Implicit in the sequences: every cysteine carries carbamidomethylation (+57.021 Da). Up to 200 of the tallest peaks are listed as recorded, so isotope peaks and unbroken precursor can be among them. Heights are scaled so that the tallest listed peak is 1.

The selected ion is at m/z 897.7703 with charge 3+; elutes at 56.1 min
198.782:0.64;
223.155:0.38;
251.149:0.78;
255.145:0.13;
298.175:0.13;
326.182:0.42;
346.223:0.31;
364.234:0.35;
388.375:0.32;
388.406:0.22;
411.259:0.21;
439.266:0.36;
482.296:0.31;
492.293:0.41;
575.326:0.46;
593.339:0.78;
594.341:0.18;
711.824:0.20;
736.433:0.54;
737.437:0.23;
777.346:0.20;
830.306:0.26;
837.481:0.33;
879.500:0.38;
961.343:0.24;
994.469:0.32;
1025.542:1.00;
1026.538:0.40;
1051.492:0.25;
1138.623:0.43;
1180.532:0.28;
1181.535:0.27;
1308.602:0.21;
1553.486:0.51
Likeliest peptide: HLIQTPSGCGEQNMIGMTPTVIAVH (high)
Modified residues: only the fixed ones; Molecular formula: C114H187N33O36S3; Mass error: -3.3 ppm; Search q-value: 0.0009
Peak assignments: 223.155 -> a2 | 251.149 -> b2 | 255.145 -> y2 | 298.175 -> internal PTV | 326.182 -> y3 | 346.223 -> b3-H2O | 364.234 -> b3 | 411.259 -> internal PTVI | 439.266 -> y4 | 482.296 -> internal PTVIA | 492.293 -> b4 | 575.326 -> b5-H2O | 593.339 -> b5 | 594.341 -> b5 13C | 711.824 -> b13++ | 736.433 -> y7 | 737.437 -> y7 13C | 777.346 -> b14++ | 837.481 -> y8 | 994.469 -> b9 | 1025.542 -> y10 | 1026.538 -> y10 13C | 1051.492 -> b10 | 1138.623 -> y11 | 1180.532 -> b11 | 1181.535 -> b11 13C | 1308.602 -> b12

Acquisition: Biological source: Bos taurus. Conditions of this sample: strain: TBL20 (BL20 infected with Theileria annulata Hissar); material: extracellular vesicles from culture supernatant; treatment: Theileria annulata infection; time: 12 hours conditioning; medium: RPMI with 20% EV-depleted fetal calf serum; extract: ultracentrifugation EV pellet, tryptic digest. Proteolysis was carried out with trypsin. MS/MS acquired on Q Exactive.